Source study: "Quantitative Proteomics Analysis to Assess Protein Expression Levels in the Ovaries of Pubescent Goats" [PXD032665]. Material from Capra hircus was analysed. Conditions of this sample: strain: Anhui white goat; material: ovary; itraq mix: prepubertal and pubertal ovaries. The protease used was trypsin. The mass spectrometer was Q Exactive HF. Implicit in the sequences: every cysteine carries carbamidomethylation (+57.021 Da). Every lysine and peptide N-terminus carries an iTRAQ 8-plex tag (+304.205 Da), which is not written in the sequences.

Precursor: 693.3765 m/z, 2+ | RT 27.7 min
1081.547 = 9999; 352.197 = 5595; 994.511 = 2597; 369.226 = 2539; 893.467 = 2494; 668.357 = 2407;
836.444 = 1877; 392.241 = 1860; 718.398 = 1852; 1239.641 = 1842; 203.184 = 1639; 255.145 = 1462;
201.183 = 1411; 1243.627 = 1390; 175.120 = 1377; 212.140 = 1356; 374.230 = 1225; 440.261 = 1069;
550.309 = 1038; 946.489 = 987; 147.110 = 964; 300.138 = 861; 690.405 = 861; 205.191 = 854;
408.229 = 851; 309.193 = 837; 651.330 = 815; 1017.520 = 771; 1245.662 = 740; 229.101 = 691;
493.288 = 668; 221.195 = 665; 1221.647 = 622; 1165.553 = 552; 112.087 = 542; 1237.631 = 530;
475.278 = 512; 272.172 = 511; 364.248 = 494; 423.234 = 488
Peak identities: 175.120 [y(1)+] | 272.172 [y(2)+] | 369.226 [y(3)+] | 440.261 [y(4)+] | 668.357 [y(6)+] | 836.444 [y(8)+] | 893.467 [y(9)+] | 994.511 [y(10)+] | 392.241 [b(1)+] | 493.288 [b(2)+] | 550.309 [b(3)+] | 718.398 [b(5)+] | 946.489 [b(7)+] | 1017.520 [b(8)+] | 255.145 [y(2)-NH3+] | 352.197 [y(3)-NH3+] | 423.234 [y(4)-NH3+] | 651.330 [y(6)-NH3+] | 475.278 [b(2)-H2O+] | 364.248 [a(1)+] | 690.405 [a(5)+] | 229.101 [int PM] | 300.138 [int APM] | 112.087 [Imm-R-NH3]
Proposed sequence: STGPAPMAPPR
Certainty: 99%
Not ruled out: n/a
Explained intensity: 57% | Cleavages seen: 8 of 10 | Neutral mass: 1384.738 Da